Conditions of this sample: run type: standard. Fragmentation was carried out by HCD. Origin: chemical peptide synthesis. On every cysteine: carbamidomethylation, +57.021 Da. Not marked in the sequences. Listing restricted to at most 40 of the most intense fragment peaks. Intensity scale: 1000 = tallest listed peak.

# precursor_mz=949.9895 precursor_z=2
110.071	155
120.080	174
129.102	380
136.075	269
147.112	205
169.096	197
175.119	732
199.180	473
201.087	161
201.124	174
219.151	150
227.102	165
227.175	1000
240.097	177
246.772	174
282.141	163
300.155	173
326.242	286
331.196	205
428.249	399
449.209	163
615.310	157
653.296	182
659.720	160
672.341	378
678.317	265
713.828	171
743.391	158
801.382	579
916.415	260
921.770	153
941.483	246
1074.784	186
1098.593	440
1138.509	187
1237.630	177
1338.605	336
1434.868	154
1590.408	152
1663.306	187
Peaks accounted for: 175.119 y1 +R, 672.341 y7, 801.382 y8 +E, 916.415 y9 +D, 678.317 y13(2+), 713.828 y14(2+) +A, 227.175 b2 +LL, 326.242 b3 +V, 1098.593 b10, 1338.605 y13-NH3, 199.180 a2, 941.483 prec-NH3(2+), 169.096 internal-AP, 120.080 imm. F
Putative IDs: {"LLVFAPGREDEGGPAQSR": 0.99}
Modifications: none | Formula: C82H131N25O27 | Calculated monoisotopic mass: 1897.9646 Da | Intensity explained: 53% | Backbone bonds with an ion: 8 of 17 | Observed mass: 1897.964 Da | Order taken from the database: P6-E9, G12-S17